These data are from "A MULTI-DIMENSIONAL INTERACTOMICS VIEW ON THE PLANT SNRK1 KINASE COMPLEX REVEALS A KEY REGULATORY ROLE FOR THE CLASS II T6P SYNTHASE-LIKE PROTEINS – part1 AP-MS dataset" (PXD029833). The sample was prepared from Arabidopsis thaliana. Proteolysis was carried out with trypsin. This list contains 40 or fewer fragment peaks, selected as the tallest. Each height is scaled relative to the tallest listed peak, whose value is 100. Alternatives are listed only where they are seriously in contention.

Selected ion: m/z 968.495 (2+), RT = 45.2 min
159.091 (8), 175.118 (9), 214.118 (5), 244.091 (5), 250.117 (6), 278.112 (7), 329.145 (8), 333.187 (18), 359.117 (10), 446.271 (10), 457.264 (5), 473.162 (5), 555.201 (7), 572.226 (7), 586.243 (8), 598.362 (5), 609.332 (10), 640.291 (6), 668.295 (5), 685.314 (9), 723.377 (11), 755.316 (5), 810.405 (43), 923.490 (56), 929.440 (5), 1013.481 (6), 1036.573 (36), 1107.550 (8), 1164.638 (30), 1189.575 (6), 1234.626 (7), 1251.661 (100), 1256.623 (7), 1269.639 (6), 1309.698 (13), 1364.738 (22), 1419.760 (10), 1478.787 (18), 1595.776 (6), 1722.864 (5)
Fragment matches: y1 175.118, b2 214.118, internal EN 244.091, internal NY-CO 250.117, internal NY 278.112, b3 329.145, y3 333.187, internal NDE 359.117, y4 446.271, internal NDEN 473.162, b5-NH3 555.201, b5 572.226, y5 609.332, b6-NH3 668.295, b6 685.314, y6 723.377, b7-NH3 755.316, y7 810.405, y8 923.490, b9 1013.481, y9 1036.573, y10 1164.638, y11-NH3 1234.626, y11 1251.661, y12 1364.738, y13 1478.787, y15 1722.864
Best hit: VNDENLSQILSNYLGTR (99%)
Modifications: none
Molecular formula: C82H134N24O30
Backbone bonds with an ion: 14 of 16
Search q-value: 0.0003
Residues the ladder does not order: V1-N2, G15-T16